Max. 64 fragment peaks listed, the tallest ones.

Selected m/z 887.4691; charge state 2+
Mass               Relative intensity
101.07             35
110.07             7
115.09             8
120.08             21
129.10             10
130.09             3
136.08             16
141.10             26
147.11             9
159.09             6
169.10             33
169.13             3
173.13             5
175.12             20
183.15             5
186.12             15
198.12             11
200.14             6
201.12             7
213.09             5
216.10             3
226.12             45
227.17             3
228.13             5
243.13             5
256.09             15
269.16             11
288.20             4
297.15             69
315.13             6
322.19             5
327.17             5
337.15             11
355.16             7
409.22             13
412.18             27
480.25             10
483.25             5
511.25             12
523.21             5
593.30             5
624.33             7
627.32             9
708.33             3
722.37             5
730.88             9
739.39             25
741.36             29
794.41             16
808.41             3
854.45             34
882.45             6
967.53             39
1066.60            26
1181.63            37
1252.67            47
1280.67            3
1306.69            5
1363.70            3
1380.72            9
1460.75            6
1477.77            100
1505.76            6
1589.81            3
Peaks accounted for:
| m/z | ion |
|---|---|
| 1477.77 | y13+ |
| 297.15 | b3+ |
| 1252.67 | y11+ |
| 226.12 | internal QP |
| 967.53 | y8+ |
| 1181.63 | y10+ |
| 101.07 | Q immonium |
| 854.45 | y7+ |
| 169.10 | b2+ |
| 741.36 | y6+ |
| 412.18 | internal PQAD |
| 141.10 | a2+ |
| 1066.60 | y9+ |
| 739.39 | y13++ |
| 120.08 | F immonium |
| 175.12 | y1+ |
| 794.41 | y14-H2O++ |
| 409.22 | y3+ |
| 511.25 | internal PQADV |
| 269.16 | a3+ |
| 198.12 | internal QP-CO |
| 480.25 | y4+ |
| 627.32 | y5+ |
| 730.88 | y13-NH3++ |
| 1380.72 | y12+ |
| 624.33 | internal PQADVL |
| 1460.75 | y13-NH3+ |
| 200.14 | internal LN-CO |
| 315.13 | internal QAD |
| 228.13 | internal LN |
| 322.19 | y2+ |
| 593.30 | b6+ |
| 708.33 | b7+ |
| 1363.70 | y12-NH3+ |
| 227.17 | internal LL |
Match: (+26)-AAQPQADVLLNFASFR 0.85 or other 0.15
Modified residues: an acetaldehyde adduct on the N-terminus
Explained intensity: 80%
Bond coverage: 14 of 15
Observed mass: 1772.924 Da
Order not fixed by the main ion series: A1-A2

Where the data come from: Conditions of this sample: organism: microbial mat metagenome (Epsilon- and Gammaproteobacteria); material: filamentous microbial biofilm; setting: shallow-water marine gas vent, about 3 m depth; extract: total protein, Laemmli buffer and urea, in-gel trypsin digest; method: label-free nanoLC-MS/MS, C18, Q Exactive HF, data-dependent acquisition. Digestion protease: trypsin.